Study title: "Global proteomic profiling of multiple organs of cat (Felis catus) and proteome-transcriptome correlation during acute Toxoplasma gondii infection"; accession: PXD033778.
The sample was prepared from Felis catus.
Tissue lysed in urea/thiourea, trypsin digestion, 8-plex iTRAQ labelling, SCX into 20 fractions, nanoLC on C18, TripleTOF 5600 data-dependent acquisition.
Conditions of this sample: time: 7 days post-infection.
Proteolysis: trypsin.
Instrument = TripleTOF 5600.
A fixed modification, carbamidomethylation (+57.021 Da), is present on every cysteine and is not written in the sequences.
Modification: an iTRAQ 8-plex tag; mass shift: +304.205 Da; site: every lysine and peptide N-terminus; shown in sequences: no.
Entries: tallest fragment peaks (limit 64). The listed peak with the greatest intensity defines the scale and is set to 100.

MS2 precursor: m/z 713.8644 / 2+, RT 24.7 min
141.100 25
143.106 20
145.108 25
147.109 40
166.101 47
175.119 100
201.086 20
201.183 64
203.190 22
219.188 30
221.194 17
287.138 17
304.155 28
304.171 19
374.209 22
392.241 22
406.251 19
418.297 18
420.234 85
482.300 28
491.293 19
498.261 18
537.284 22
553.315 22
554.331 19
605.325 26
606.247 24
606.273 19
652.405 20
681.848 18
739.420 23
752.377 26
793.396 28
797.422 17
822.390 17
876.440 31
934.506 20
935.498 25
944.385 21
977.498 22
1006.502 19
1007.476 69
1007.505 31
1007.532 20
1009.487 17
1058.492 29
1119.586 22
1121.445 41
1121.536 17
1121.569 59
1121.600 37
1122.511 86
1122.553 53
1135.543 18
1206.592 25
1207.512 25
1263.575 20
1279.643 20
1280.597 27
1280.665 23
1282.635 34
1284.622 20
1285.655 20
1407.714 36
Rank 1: DANFLEEER
Assignment confidence: 0.98
Chemical formula: C54[13C]7H95N16[15N]O22
Calculated monoisotopic mass: 1425.7043 Da
Precursor error: +7.0 ppm
Intensity explained: 22%
Bonds covered: 5 of 8
Source protein: SH3 and multiple ankyrin repeat domains 1 (ODAD4, A0ABI8AKE5)
Protein positions: 67-75
Precursor neutral mass: 1425.714 Da
Order not fixed by the main ion series: A2-N3, L5-E7
Peak identities: 175.119 y1; 287.138 y2-17; 304.155 y2; 392.241 a1; 420.234 b1; 605.325 b3; 752.377 b4; 822.390 y6; 977.498 b6-17; 1007.476 y8